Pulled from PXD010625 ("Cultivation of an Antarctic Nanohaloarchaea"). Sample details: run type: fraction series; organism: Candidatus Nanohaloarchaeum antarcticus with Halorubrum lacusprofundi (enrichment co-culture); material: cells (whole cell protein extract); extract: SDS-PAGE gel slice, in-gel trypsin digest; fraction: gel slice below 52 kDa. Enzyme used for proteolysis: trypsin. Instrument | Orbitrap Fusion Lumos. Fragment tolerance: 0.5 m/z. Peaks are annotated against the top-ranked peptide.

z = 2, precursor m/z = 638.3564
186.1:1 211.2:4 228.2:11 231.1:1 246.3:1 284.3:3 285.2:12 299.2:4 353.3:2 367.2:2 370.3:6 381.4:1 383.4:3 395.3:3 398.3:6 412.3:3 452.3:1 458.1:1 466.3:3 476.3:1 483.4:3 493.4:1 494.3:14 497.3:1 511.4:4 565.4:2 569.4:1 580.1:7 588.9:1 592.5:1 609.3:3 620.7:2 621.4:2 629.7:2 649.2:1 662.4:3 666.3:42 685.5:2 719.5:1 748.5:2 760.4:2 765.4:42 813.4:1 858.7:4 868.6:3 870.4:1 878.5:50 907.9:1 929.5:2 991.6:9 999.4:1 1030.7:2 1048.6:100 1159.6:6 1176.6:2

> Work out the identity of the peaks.
y5 609.3, y6 666.3, y7 765.4, y7++ 383.4, y8 878.5, y9 991.6, y10 1048.6, b2 228.2, b3 285.2, b4 398.3, b5 511.4, y11-NH3 1159.6, b2-NH3 211.2, a4 370.3, a5 483.4, y4 or b5-NH3 494.3

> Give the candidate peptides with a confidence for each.
1. VQGLLVGDFATR (confidence 0.99)

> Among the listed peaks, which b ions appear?
b2, b3, b4 and b5.

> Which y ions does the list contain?
y5, y6, y7, y8, y9 and y10.

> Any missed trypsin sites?
None were missed.